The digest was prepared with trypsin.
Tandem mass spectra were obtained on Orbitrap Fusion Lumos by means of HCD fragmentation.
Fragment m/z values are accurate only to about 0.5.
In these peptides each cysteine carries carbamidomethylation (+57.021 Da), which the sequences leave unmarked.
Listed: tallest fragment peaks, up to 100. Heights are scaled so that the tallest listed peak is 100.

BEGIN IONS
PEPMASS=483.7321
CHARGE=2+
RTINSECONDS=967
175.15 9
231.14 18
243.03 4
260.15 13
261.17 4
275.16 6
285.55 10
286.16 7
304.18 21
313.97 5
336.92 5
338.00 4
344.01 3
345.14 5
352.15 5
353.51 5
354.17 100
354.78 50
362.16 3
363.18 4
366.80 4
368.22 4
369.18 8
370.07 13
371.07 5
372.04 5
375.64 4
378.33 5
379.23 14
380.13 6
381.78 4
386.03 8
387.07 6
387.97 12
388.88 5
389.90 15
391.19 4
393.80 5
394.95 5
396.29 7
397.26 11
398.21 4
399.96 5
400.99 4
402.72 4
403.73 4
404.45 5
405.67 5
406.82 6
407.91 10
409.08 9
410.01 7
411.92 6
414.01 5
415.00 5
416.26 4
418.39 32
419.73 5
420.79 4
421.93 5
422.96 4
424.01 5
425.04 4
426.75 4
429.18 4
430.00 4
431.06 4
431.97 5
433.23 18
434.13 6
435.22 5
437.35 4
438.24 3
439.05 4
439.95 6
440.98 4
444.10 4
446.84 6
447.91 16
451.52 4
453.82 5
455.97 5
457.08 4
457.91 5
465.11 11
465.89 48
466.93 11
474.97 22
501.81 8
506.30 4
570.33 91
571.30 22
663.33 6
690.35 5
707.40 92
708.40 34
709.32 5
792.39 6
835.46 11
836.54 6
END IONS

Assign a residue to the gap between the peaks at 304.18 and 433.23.
Observed 129.05, residue mass 129.04, matched to glutamate (E).

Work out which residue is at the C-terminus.
It is arginine (R).

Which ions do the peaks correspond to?
* 175.15 = y1
* 304.18 = y2
* 433.23 = y3
* 570.33 = y4
* 707.40 = y5
* 354.17 = y5^2
* 835.46 = y6
* 418.39 = y6^2
* 260.15 = b2
* 397.26 = b3
* 663.33 = b5
* 792.39 = b6
* 416.26 = y3-NH3
* 690.35 = y5-NH3
* 379.23 = b3-H2O
* 369.18 = a3
* 474.97 = precursor-H2O^2
* 398.21 = b3 isotope
* 434.13 = y3 isotope
* 571.30 = y4 isotope
* 708.40 = y5 isotope
* 836.54 = y6 isotope

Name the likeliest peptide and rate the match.
1. MKHHEER - firm, 99%

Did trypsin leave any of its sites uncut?
The chain stayed uncut after K2, which makes 1.

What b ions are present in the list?
b2, b3, b5 and b6.